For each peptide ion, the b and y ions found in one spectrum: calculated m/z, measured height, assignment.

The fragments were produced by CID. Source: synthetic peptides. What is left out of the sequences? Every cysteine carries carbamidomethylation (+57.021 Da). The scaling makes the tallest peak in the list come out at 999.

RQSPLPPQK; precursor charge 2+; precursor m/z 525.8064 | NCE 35
235.130  10 = b4²⁺
275.171  20 = y2
285.167  20 = b2
340.198  40 = b6²⁺
372.224  130 = y3
388.724  40 = b7²⁺
447.756  20 = y8²⁺
452.754  70 = b8²⁺
469.277  609 = y4
582.361  999 = y5
679.414  160 = y6
766.446  20 = y7
894.504  20 = y8
904.500  200 = b8

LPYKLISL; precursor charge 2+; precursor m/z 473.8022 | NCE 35
211.144  50 = b2
219.134  30 = y2
368.734  30 = y6²⁺
374.207  10 = b3
408.255  220 = b7²⁺
417.260  999 = y7²⁺
445.302  100 = y4
573.397  30 = y5
615.386  20 = b5
728.471  40 = b6
736.460  180 = y6
815.503  130 = b7
833.513  140 = y7

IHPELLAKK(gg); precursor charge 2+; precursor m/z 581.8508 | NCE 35
251.150  410 = b2
261.156  180 = y1
343.732  90 = y5²⁺
389.251  70 = y2
451.777  150 = b8²⁺
456.779  70 = y7²⁺
460.288  90 = y3
477.246  350 = b4
525.309  200 = y8²⁺
573.372  90 = y4
686.456  290 = y5
703.414  20 = b6
774.451  20 = b7
902.546  310 = b8
912.551  999 = y7

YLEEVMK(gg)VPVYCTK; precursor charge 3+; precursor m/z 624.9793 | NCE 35
277.155  40 = b2
384.191  430 = y6²⁺
406.197  30 = b3
408.191  10 = y3
433.726  50 = y7²⁺
504.247  50 = b7²⁺
535.240  50 = b4
553.781  180 = b8²⁺
554.795  80 = y8²⁺
571.254  100 = y4
602.308  40 = b9²⁺
634.308  90 = b5
651.842  20 = b10²⁺
670.323  80 = y5
733.373  20 = b11²⁺
734.370  50 = y11²⁺
765.349  240 = b6
767.376  999 = y6
798.892  140 = y12²⁺
855.434  10 = y13²⁺
866.444  50 = y7
1007.487  60 = b7
1106.555  160 = b8
1108.582  40 = y8

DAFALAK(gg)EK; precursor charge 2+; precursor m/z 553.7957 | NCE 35
187.071  50 = b2
276.155  70 = y2
334.140  290 = b3
351.711  10 = y5²⁺
387.229  30 = y6²⁺
405.177  340 = b4
460.764  629 = y7²⁺
496.282  190 = y8²⁺
518.261  639 = b5
589.330  999 = y4
702.414  539 = y5
773.452  519 = y6
831.436  70 = b7
920.520  80 = y7
960.479  70 = b8

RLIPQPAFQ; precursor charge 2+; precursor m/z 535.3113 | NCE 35
270.192  20 = b2
294.145  250 = y2
353.224  20 = b6²⁺
365.182  10 = y3
383.277  969 = b3
388.742  60 = b7²⁺
462.235  999 = y4
480.329  20 = b4
590.293  10 = y5
608.388  819 = b5
687.346  839 = y6
776.478  390 = b7
800.430  20 = y7
923.546  380 = b8

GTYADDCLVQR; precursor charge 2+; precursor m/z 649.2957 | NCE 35
303.178  569 = y2
322.140  110 = b3
393.177  250 = b4
402.246  519 = y3
488.729  20 = y8²⁺
508.204  180 = b5
515.330  210 = y4
570.261  889 = y9²⁺
620.785  30 = y10²⁺
623.231  200 = b6
675.361  330 = y5
783.261  90 = b7
790.388  390 = y6
896.345  220 = b8
905.415  999 = y7
976.452  629 = y8
995.414  320 = b9
1123.472  290 = b10
1139.515  70 = y9

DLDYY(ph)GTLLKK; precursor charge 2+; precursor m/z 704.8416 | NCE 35
229.118  70 = b2
275.208  60 = y2
344.145  140 = b3
388.292  70 = y3
451.741  30 = y7²⁺
501.376  80 = y4
507.209  60 = b4
533.273  460 = y8²⁺
590.786  999 = y9²⁺
602.424  60 = y5
631.789  20 = b10²⁺
647.328  410 = y10²⁺
659.445  320 = y6
750.238  60 = b5
902.475  420 = y7
908.307  60 = b7
1021.391  80 = b8
1065.538  300 = y8
1134.475  80 = b9
1180.565  300 = y9
1262.570  90 = b10

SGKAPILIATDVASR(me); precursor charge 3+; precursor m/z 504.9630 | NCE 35
189.135  110 = y1
221.126  10 = b5²⁺
223.640  10 = y4²⁺
273.156  90 = b3
276.167  450 = y2
277.668  10 = b6²⁺
281.153  10 = y5²⁺
331.677  160 = y6²⁺
334.211  140 = b7²⁺
344.193  40 = b4
347.204  639 = y3
367.196  250 = y7²⁺
390.753  779 = b8²⁺
423.738  190 = y8²⁺
426.271  949 = b9²⁺
441.246  20 = b5
446.272  470 = y4
476.795  819 = b10²⁺
480.280  70 = y9²⁺
534.308  729 = b11²⁺
554.330  160 = b6
561.299  470 = y5
583.843  839 = b12²⁺
585.348  50 = y11²⁺
619.361  999 = b13²⁺
620.867  30 = y12²⁺
662.347  909 = y6
662.877  280 = b14²⁺
667.414  579 = b7
733.384  260 = y7
780.498  330 = b8
846.468  30 = y8
851.535  50 = b9

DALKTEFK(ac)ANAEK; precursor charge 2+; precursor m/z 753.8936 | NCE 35
276.155  20 = y2
300.155  60 = b3
347.193  40 = y3
428.250  50 = b4
461.235  70 = y4
529.298  80 = b5
532.273  180 = y5
580.801  10 = b10²⁺
604.320  310 = y10²⁺
616.320  80 = b11²⁺
658.341  90 = b6
660.862  200 = y11²⁺
680.841  20 = b12²⁺
696.380  300 = y12²⁺
702.378  120 = y6
805.409  40 = b7
849.446  300 = y7
975.515  110 = b8
978.489  300 = y8
1046.552  100 = b9
1079.537  999 = y9
1160.595  40 = b10
1207.632  120 = y10
1231.632  40 = b11
1360.674  110 = b12

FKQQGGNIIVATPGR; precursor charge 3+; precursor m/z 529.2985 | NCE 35
232.140  10 = y2
276.171  50 = b2
300.677  70 = y6²⁺
329.193  170 = y3
357.219  70 = y7²⁺
404.229  20 = b3
413.761  20 = y8²⁺
430.241  380 = y4
437.233  270 = b8²⁺
470.782  20 = y9²⁺
493.775  999 = b9²⁺
499.293  20 = y10²⁺
501.278  599 = y5
543.309  270 = b10²⁺
578.827  300 = b11²⁺
600.346  909 = y6
629.351  170 = b12²⁺
646.331  20 = b6
655.862  10 = y13²⁺
677.878  10 = b13²⁺
706.388  10 = b14²⁺
713.430  180 = y7
760.374  20 = b7
873.458  140 = b8
986.542  100 = b9